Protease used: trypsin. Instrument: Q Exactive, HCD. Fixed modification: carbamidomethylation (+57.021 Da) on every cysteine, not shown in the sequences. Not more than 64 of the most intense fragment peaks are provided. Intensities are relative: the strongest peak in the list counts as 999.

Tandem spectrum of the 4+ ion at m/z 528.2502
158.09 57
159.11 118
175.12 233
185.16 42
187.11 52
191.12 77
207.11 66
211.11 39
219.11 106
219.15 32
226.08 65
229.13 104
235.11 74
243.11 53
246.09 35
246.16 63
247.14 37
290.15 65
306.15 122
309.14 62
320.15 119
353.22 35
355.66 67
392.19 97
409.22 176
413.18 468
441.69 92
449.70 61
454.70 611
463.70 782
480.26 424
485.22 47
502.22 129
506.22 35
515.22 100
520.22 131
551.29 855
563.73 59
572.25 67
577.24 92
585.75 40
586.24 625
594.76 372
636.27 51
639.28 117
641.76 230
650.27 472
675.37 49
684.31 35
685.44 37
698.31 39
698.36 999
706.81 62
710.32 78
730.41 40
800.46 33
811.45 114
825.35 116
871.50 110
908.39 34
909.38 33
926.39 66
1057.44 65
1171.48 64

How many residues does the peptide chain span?
18 residues long.

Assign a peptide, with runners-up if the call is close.
1. TREDHADTMNQLFAAYAR (0.99)

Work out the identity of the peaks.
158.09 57 y_1-NH3
159.11 118 ?
175.12 233 y_1
185.16 42 ?
187.11 52 ?
191.12 77 int FA-CO
207.11 66 int AY-CO
211.11 39 ?
219.11 106 int FA
219.15 32 ?
226.08 65 ?
229.13 104 y_2-NH3
235.11 74 int AY
243.11 53 int NQ
246.09 35 int MN
246.16 63 y_2
247.14 37 ?
290.15 65 int FAA
306.15 122 int AAY
309.14 62 ?
320.15 119 b_5++
353.22 35 ?
355.66 67 b_6++
392.19 97 y_3-NH3
409.22 176 y_3
413.18 468 b_7++
441.69 92 ?
449.70 61 ?
454.70 611 b_8-H2O++
463.70 782 b_8++
480.26 424 y_4
485.22 47 ?
502.22 129 b_4
506.22 35 ?
515.22 100 ?
520.22 131 b_9-H2O++
551.29 855 y_5
563.73 59 ?
572.25 67 ?
577.24 92 b_10-H2O++
585.75 40 ?
586.24 625 b_10++
594.76 372 ?
636.27 51 ?
639.28 117 b_5
641.76 230 b_11-NH3++
650.27 472 b_11++
675.37 49 ?
684.31 35 ?
685.44 37 ?
698.31 39 ?
698.36 999 y_6
706.81 62 b_12++
710.32 78 b_6
730.41 40 ?
800.46 33 ?
811.45 114 y_7
825.35 116 b_7
871.50 110 ?
908.39 34 b_8-H2O
909.38 33 ?
926.39 66 b_8
1057.44 65 b_9
1171.48 64 b_10

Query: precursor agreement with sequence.
The mass error is +0.9 ppm, as the calculated m/z is 528.2497.